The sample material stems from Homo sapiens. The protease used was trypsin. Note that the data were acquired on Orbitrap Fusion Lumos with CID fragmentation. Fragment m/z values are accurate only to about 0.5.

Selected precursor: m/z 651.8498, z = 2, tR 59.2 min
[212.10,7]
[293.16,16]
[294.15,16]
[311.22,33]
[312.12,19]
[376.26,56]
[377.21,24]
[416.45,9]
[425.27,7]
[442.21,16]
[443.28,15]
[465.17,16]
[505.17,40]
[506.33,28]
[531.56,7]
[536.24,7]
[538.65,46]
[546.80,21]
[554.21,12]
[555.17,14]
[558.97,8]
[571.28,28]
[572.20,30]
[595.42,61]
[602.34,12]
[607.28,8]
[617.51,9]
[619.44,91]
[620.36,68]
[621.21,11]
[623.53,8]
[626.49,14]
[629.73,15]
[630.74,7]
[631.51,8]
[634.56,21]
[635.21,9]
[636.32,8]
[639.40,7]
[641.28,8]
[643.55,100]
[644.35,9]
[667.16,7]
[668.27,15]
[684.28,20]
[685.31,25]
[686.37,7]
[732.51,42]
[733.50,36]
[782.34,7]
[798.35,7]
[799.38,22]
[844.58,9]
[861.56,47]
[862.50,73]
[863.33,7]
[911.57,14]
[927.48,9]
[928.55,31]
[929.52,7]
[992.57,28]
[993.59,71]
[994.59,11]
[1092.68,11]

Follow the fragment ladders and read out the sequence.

The precursor, m/z 651.8498 with charge state 2+, has neutral mass 1301.685 Da.

For the y series, read from the C-terminus and start from water plus a proton (19.018):
y1 376.26: +357.24 = K(+229.16)
y2 505.17: +128.91 = E
y3 619.44: +114.27 = N
y4 732.51: +113.07 = L/I
y5 861.56: +129.05 = E
y6 992.57: +131.01 = M
Gap between the last y ion and the whole peptide (MH+): 310.12 = maybe F + Y, or M(+15.99) + Y; order not shown

b series, reading in from the N-terminus, initial value a proton (1.007):
b2 212.10: +211.09 = maybe N + P; order not shown
b3 311.22: +99.12 = V
b4 442.21: +130.99 = M
b5 571.28: +129.07 = E
b6 684.28: +113.00 = L/I
b7 798.35: +114.07 = N
b8 927.48: +129.13 = E
The gap from the last b ion to the whole peptide (MH+, less water) is 357.20, which corresponds to K(+229.16)

What the steps support is <gap 211.09>VMELNEK[+229.1629]; they leave the rest open. L is written for L/I.

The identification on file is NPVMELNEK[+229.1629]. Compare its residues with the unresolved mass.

NP accounts for the 211.09 gap (calc. 211.096).
Peptide mass: 1301.685 Da (calculated).

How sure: almost certain
Peak labels:
| m/z | ion |
|---|---|
| 619.44 | y3 |
| 376.26 | y1 |
| 861.56 | y5 |
| 732.51 | y4 |
| 505.17 | y2 |
| 311.22 | b3 |
| 571.28 | b5 |
| 992.57 | y6 |
| 684.28 | b6 |
| 442.21 | b4 |
| 294.15 | b3-NH3 |
| 293.16 | b3-H2O |
| 602.34 | y3-NH3 |
| 554.21 | b5-NH3 |
| 927.48 | b8 |
| 425.27 | b4-NH3 |
| 212.10 | b2 |
| 798.35 | b7 |